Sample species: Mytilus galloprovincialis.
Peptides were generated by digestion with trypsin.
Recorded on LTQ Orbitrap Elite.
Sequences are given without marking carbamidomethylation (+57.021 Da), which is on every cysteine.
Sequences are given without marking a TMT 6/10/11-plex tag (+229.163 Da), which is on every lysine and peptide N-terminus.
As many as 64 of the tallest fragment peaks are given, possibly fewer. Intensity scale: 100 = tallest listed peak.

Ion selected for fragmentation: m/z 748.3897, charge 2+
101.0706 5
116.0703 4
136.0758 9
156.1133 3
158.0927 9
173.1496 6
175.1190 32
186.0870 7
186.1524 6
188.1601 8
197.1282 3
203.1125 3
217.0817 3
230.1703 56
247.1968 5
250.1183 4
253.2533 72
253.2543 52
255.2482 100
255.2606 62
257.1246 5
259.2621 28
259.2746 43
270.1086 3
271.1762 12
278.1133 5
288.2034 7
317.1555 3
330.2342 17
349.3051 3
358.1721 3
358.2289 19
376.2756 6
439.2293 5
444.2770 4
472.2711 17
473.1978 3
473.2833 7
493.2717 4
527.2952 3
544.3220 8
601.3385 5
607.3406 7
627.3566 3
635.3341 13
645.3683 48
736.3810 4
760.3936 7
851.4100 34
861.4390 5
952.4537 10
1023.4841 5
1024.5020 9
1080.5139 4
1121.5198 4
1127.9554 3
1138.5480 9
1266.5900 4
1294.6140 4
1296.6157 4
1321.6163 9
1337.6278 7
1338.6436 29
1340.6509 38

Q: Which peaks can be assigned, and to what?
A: 175.1190 = y1, 288.2034 = y2, 473.2833 = y4, 544.3220 = y5, 645.3683 = y6, 760.3936 = y7, 861.4390 = y8, 1024.5020 = y9, 1138.5480 = y10, 358.2289 = b1, 472.2711 = b2, 635.3341 = b3, 736.3810 = b4, 851.4100 = b5, 952.4537 = b6, 1023.4841 = b7, 1080.5139 = b8, 158.0927 = y1-NH3, 271.1762 = y2-NH3, 527.2952 = y5-NH3, 627.3566 = y6-H2O, 1121.5198 = y10-NH3, 330.2342 = a1, 444.2770 = a2, 607.3406 = a3, 257.1246 = internal AGQ, 358.1721 = internal TAGQ, 101.0706 = imm. Q, 136.0758 = imm. Y, 230.1703 = intact tag

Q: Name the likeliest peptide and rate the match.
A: QNYTDTAGQLR (99%)

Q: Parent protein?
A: Carnitine O-acetyltransferase (MGAL_10B052664, A0A8B6DJD2), residues 126 to 136.